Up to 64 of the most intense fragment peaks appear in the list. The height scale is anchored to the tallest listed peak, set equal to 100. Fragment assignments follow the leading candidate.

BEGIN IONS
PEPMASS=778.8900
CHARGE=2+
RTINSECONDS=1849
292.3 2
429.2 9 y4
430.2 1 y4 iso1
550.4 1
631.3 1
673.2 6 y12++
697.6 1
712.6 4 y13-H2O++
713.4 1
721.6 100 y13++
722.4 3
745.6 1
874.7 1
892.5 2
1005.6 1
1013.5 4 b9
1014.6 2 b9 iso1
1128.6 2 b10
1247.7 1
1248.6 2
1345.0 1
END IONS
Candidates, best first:
  DPPGK[Carbamidomethyl]IFNSDGPQK, probability 75%
Precursor neutral mass: 1555.765 Da

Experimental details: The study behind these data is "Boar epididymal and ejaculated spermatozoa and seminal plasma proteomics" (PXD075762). The sample analysed here came from Sus scrofa domesticus. SDS protein extraction, SDS-PAGE (4-20%) cut into 20 bands, in-gel digestion, C18 zip-tip cleanup; nanoLC (PepMap C18 50 cm, 90 min gradient) on LTQ Orbitrap Velos, positive DDA top-20 CID. Sample conditions: strain: Pietrain; material: ejaculated spermatozoa; health: mature fertile; fraction: gel band 17; extract: SDS extraction, SDS-PAGE in-gel tryptic digest. Digestion: trypsin. For these measurements the instrument was LTQ Orbitrap Velos and fragmentation was done by CID. MS2 resolution: low (0.5 m/z tolerance).